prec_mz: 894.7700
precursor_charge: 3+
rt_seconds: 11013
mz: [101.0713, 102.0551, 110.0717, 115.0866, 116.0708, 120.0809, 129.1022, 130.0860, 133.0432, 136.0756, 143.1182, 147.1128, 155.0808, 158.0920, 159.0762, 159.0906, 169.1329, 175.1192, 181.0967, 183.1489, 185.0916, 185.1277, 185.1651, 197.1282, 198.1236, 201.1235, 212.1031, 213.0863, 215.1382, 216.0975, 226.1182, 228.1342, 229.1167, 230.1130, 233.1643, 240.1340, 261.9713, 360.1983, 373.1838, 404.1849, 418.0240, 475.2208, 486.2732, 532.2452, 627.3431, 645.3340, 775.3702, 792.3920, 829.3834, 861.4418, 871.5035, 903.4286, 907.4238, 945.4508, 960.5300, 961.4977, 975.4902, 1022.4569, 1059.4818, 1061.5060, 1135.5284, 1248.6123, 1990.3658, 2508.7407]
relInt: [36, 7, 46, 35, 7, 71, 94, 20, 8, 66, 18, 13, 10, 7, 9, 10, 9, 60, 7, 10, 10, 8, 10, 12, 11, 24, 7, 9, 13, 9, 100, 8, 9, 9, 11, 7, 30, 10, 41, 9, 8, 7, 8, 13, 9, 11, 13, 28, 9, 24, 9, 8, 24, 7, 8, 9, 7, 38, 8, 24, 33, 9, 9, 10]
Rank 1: GATGC[+57.0215]GKTTQVPQFILDDFIQNDR via the M+1 peak
Estimated confidence: fairly high, 85%
Mods: carbamidomethylation on C5 | Theoretical neutral mass: 2680.2915 Da | Share of listed intensity explained: 37% | Bond coverage: 11 of 23 | From protein: ATP-dependent RNA helicase A (DHX9, Q08211)
Fragment ions:
mz,ion
101.0713,a2
120.0809,imm F
133.0432,imm C(cam)
158.0920,y1-NH3
175.1192,y1
212.1031,b3-H2O
230.1130,b3
373.1838,internal PQF
404.1849,y3
486.2732,internal PQFI
532.2452,y4
645.3340,y5
775.3702,y6-NH3
792.3920,y6
907.4238,y7
945.4508,b18 2+
1022.4569,y8
1061.5060,b11
1135.5284,y9
1248.6123,y10

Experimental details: This sample is of Homo sapiens origin. Proteome profiling of primary human endothelial cells and fibroblasts activated with interleukin 1-beta, fractionated into secreted, cytoplasmic and nuclear proteins and quantified label-free. This dataset holds the nuclear protein fraction of untreated (control) normal human dermal fibroblasts. Sample details: material: primary fibroblasts; treatment: untreated control; extract: nuclear protein fraction; method: LC-MS/MS Q Exactive, data-dependent, label-free. Peptides were generated by digestion with trypsin. The peptide ions were fragmented by HCD.